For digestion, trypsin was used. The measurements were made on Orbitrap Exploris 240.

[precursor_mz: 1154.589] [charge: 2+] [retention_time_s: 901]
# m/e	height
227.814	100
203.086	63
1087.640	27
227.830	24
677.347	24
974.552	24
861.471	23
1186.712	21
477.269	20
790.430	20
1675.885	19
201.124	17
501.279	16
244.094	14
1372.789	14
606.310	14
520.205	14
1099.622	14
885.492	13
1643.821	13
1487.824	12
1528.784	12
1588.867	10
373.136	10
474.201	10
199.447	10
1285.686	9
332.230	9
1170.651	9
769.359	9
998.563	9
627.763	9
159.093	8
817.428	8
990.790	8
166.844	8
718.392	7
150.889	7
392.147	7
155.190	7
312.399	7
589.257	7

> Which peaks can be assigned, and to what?
- W immonium, 159.09
- LS internal, 201.12
- b3, 244.09
- b4, 373.14
- DEF internal, 392.15
- y5, 477.27
- b5, 520.21
- y6, 606.31
- y7, 677.35
- y8, 790.43
- y9, 861.47
- y10, 974.55
- y11, 1087.64
- y12, 1186.71
- y13, 1372.79
- y14, 1487.82
- y15, 1588.87
- y16, 1675.89

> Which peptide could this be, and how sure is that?
AGDEFLSTDWVILALAETGATK, firm

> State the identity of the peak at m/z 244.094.
m/z 244.094 = b3; the first 3 residues (AGD), charge 1+.

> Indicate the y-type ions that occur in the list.
y5, y6, y7, y8, y9, y10, y11, y12, y13, y14, y15 and y16.

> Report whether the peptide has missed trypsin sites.
Zero.

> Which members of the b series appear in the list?
b3, b4 and b5.